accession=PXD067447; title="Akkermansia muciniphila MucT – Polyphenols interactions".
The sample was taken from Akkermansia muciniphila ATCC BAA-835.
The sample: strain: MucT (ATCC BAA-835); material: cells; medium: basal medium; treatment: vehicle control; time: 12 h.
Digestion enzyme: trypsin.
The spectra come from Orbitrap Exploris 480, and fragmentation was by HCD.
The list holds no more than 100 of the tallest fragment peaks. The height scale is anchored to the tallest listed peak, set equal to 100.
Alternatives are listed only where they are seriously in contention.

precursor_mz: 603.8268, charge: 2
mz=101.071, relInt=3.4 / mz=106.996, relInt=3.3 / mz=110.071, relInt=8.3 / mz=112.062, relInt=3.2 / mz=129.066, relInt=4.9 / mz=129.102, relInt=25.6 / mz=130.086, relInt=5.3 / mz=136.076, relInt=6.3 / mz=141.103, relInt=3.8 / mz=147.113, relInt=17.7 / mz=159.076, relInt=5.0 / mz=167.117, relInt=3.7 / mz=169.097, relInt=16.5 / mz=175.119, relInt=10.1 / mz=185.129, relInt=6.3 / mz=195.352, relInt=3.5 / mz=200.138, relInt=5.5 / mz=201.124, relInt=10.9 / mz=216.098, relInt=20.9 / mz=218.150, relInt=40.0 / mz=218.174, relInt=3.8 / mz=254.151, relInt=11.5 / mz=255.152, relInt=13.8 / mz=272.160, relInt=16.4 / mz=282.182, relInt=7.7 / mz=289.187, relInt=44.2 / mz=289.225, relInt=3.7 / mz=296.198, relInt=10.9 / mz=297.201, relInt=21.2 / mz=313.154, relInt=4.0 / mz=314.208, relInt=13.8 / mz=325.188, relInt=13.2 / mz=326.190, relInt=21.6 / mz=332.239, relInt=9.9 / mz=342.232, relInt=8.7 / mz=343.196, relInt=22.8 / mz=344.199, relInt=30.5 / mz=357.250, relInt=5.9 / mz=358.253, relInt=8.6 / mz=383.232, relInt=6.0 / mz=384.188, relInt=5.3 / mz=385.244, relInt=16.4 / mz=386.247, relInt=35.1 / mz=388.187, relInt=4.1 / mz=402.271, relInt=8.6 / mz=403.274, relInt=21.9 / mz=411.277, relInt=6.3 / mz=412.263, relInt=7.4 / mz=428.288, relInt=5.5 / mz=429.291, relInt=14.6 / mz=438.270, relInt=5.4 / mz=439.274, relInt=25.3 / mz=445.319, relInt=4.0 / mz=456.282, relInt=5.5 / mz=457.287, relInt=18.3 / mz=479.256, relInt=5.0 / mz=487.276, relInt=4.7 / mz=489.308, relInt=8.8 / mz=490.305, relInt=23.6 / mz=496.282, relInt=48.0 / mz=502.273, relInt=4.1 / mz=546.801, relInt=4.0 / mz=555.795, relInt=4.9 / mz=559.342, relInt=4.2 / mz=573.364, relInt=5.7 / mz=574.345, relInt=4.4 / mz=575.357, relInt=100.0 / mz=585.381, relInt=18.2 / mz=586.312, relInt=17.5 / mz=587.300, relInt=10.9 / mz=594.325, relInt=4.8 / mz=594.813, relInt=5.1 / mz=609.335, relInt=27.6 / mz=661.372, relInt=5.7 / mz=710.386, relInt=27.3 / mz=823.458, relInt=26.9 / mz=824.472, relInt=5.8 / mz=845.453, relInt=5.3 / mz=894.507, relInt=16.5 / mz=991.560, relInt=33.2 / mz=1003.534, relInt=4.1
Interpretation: TNPALTPEHVK (confidence 0.99)
Modified residues: none; Calculated monoisotopic mass: 1205.6404 Da; Bonds covered: 6 of 10; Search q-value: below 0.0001; Protein: Type II and III secretion system protein (Amuc_1098, B2UR39); Residues: 169-179; Taxon: Akkermansia muciniphila
Fragment matches: 147.113 is y1; 609.335 is y5; 710.386 is y6; 823.458 is y7; 894.507 is y8; 991.560 is y9; 496.282 is y9++; 216.098 is b2; 313.154 is b3; 384.188 is b4; 129.102 is y1-H2O; 130.086 is y1-NH3; 487.276 is y9-H2O++; 479.256 is b5-H2O; 594.813 is precursor-H2O++; 282.182 is internal PAL; 383.232 is internal PALT; 110.071 is imm. H